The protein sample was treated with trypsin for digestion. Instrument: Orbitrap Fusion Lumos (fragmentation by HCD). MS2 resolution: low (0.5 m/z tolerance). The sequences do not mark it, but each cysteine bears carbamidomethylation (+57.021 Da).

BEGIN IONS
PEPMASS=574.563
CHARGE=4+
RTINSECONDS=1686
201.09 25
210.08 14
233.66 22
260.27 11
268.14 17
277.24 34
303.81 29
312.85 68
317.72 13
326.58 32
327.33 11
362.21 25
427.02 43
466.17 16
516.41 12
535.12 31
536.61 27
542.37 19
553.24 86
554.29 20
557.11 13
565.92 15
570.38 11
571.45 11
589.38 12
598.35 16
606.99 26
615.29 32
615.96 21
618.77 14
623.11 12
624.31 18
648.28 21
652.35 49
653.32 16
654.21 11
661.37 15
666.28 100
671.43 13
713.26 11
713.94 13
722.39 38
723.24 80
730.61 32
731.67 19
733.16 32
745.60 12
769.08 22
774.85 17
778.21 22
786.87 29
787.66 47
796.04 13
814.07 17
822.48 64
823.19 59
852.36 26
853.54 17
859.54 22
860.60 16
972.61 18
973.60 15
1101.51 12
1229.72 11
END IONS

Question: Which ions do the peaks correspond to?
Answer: 233.66 [b4^2]; 260.27 [y2]; 277.24 [b5^2]; 326.58 [b6^2]; 362.21 [b7^2]; 427.02 [b8^2]; 466.17 [b4]; 516.41 [y4]; 553.24 [b5]; 554.29 [b5 iso1]; 570.38 [prec-H2O^4]; 589.38 [b11-H2O^2]; 598.35 [b11^2]; 615.29 [y10^2]; 624.31 [a6]; 652.35 [b6]; 653.32 [b6 iso1]; 666.28 [y11^2]; 722.39 [y12^2]; 723.24 [b7]; 730.61 [y6]; 731.67 [y6 iso1]; 786.87 [y13^2]; 822.48 [y14^2]; 852.36 [b8]; 853.54 [b8 iso1]; 859.54 [y7]; 972.61 [y8]; 1229.72 [y10]

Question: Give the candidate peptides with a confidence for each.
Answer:
- RHGDSVAELTEQLETLQKLK 0.99